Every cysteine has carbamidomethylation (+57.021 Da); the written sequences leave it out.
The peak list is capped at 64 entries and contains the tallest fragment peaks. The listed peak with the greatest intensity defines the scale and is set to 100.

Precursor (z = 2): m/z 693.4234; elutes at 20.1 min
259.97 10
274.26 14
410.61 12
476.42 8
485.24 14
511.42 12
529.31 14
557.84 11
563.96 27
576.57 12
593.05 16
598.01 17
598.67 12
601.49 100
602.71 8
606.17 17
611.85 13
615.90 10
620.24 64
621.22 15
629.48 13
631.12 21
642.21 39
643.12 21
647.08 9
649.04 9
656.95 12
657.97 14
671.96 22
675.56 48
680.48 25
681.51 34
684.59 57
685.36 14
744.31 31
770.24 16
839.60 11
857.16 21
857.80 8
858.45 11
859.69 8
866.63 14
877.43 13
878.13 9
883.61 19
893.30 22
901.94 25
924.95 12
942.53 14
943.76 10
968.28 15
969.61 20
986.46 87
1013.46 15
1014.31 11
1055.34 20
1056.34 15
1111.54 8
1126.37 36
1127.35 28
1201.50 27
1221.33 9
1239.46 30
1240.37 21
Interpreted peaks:
259.97 y2
744.31 y6
857.16 y7
986.46 y8
557.84 y9 2+
1201.50 y10
601.49 y10 2+
657.97 y11 2+
529.31 b5
642.21 b6
770.24 b7
1013.46 b9
1126.37 b10
1239.46 b11
620.24 b11 2+
684.59 precursor-H2O 2+
643.12 b6 13C
1014.31 b9 13C
1127.35 b10 13C
1240.37 b11 13C
Possible peptides:
1) AISKELKNEIIK, probability 0.99
Mods: none
Calculated mass: 1384.8290 Da
Backbone bonds with an ion: 10 of 11
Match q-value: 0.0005
Protein's organism: Trichococcus patagoniensis
Order not fixed by the main ion series: N8-E9

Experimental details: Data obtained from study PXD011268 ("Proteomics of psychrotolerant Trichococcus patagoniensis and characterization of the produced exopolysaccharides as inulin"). The analysed material came from Trichococcus patagoniensis. Experimental condition: strain: DSM 18806T; material: cells; treatment: growth at 30 °C; extract: French press lysate, in-gel tryptic digest; fraction: gel slice d. Proteolysis was carried out with trypsin. Which instrument and fragmentation? LTQ Orbitrap and CID. MS2 resolution: low (0.5 m/z tolerance).